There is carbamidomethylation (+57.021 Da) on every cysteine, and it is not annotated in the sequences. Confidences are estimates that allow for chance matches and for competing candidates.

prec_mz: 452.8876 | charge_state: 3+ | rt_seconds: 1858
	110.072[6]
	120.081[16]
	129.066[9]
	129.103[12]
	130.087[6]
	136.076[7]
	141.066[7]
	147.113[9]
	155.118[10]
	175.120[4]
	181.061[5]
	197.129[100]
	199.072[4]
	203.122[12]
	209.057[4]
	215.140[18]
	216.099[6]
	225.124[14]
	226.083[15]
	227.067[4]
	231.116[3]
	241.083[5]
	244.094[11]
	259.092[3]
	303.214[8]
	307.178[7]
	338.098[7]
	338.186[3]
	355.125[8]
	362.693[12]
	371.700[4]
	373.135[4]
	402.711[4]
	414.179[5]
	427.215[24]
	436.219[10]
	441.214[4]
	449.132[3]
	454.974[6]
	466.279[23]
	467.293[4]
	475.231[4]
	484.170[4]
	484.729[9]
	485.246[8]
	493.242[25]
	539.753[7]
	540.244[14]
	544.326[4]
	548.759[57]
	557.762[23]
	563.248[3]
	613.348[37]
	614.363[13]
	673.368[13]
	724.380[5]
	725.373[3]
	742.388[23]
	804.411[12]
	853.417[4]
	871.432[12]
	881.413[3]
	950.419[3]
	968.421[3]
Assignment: ELENEEFYRK (confidence 99%)
PTMs: none; Elemental formula: C60H89N15O21; Error: +3.8 ppm; Intensity explained: 58%; Bond coverage: 8 of 9; Protein match: Carbohydrate sulfotransferase 12 (CHST12, Q9NRB3); Taxon: Homo sapiens; Neutral mass: 1355.641 Da
Peak annotations:
F immonium 120.081
y1-H2O+ 129.103
y1-NH3+ 130.087
Y immonium 136.076
y1+ 147.113
a2+ 215.140
internal-EN-CO 216.099
b2-H2O+ 225.124
internal-EN-H2O 226.083
internal-EE-H2O 241.083
internal-EN 244.094
internal-EE 259.092
y2+ 303.214
y4++ 307.178
internal-ENE-H2O 355.125
y5-H2O++ 362.693
y5++ 371.700
internal-ENE 373.135
y6-H2O++ 427.215
y6++ 436.219
y3+ 466.279
y7-NH3++ 484.729
y7++ 493.242
y8-H2O++ 548.759
y8++ 557.762
y4+ 613.348
y5-H2O+ 724.380
y5+ 742.388
y6-H2O+ 853.417
y6+ 871.432

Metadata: The sample comes from Homo sapiens. Fragmented using HCD.